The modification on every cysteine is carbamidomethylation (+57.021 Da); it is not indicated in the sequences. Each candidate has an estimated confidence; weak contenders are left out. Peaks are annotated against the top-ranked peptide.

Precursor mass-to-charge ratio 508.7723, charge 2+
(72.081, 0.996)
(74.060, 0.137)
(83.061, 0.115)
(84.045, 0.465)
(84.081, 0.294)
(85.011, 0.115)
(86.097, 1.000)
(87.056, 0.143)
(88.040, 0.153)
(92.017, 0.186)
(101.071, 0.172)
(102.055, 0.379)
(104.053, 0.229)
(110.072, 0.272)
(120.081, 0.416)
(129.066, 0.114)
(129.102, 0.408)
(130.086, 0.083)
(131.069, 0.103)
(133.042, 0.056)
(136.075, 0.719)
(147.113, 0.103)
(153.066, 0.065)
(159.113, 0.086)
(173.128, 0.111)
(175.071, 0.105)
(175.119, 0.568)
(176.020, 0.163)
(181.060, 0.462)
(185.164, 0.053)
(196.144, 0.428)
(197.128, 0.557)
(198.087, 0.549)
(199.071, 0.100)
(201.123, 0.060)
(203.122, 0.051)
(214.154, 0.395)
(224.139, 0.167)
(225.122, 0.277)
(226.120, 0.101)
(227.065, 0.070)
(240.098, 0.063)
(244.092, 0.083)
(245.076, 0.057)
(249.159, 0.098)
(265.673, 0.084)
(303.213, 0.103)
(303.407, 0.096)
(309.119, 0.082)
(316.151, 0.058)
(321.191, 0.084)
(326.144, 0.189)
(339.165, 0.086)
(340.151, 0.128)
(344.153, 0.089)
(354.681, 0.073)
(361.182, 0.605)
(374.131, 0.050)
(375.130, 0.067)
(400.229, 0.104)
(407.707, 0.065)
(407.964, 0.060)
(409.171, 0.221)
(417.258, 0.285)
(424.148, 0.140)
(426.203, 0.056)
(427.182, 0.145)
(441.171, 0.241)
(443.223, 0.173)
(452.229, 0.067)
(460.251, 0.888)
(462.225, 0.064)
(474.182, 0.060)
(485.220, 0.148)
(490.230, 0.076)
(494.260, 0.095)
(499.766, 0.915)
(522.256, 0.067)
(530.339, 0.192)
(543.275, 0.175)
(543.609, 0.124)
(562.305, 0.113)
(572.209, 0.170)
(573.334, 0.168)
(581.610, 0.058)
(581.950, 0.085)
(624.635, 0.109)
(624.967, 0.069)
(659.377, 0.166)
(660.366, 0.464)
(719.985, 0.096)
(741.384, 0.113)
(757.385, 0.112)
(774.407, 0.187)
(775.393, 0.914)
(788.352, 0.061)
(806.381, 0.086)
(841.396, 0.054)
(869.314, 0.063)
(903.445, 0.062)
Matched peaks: 175.12: y1 +R, 417.26: y3 +KN, 530.34: y4 +I, 265.67: y4^2, 659.38: y5 +E, 774.41: y6 +N(deam), 903.45: y7 +Q(deam), 452.23: y7^2, 400.23: y3-NH3, 321.19: y5-H2O^2, 757.39: y6-NH3, 443.22: y7-H2O^2, 225.12: b2-H2O, 340.15: b3-H2O, 499.77: p-H2O^2, 84.05: immonium E-H2O, 84.08: immonium K-NH3, 86.10: immonium L/I, 87.06: immonium N, 102.06: immonium E
Peptide: LQ(deam)N(deam)EIKNR
Confidence: 0.90
Next best: LQN(deam)EIKN(deam)R, probability 0.10
Too few site-determining ions to place the modification firmly.
Mods: deamidation on Q2 and deamidation on N3
Molecular formula: C42H73N13O16
Intensity explained: 28%
Backbone bonds with an ion: 6 of 7
Observed mass: 1015.530 Da

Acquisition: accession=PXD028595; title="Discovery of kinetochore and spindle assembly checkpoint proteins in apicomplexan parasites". Source organism: Plasmodium berghei anka. Recorded for this sample: strain: ANKA; extract: immunoprecipitation (on-bead digest). The instrument used was Q Exactive HF.